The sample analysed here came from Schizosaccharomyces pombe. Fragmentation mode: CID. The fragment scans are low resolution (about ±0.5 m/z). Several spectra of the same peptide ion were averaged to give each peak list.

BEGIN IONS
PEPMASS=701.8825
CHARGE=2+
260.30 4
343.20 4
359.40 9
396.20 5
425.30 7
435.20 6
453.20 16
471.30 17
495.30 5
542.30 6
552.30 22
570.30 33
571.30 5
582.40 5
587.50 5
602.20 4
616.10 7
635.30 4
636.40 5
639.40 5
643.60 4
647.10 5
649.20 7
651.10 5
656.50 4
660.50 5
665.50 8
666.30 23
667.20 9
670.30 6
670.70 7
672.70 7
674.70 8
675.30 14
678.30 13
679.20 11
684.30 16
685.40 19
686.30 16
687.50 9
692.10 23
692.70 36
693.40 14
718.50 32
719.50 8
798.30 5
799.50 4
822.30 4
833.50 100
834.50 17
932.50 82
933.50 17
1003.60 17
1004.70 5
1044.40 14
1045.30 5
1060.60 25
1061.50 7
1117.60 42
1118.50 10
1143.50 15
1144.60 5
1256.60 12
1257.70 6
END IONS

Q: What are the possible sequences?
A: DGLGGAVDPYVVIK (99%)

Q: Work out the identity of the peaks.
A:
- y2, 260.30
- y3, 359.40
- y6, 718.50
- y7, 833.50
- y8, 932.50
- y9, 1003.60
- y10, 1060.60
- y11, 1117.60
- y12 2+, 616.10
- b4, 343.20
- b6, 471.30
- b7, 570.30
- b8, 685.40
- b11, 1044.40
- b12, 1143.50
- b13, 1256.60
- b6-H2O, 453.20
- b7-H2O, 552.30
- a7, 542.30
- prec-H2O 2+, 692.70
- b7 13C, 571.30
- y6 13C, 719.50
- y7 13C, 834.50
- y8 13C, 933.50
- y9 13C, 1004.70
- b11 13C, 1045.30
- y10 13C, 1061.50
- y11 13C, 1118.50
- b12 13C, 1144.60
- b13 13C, 1257.70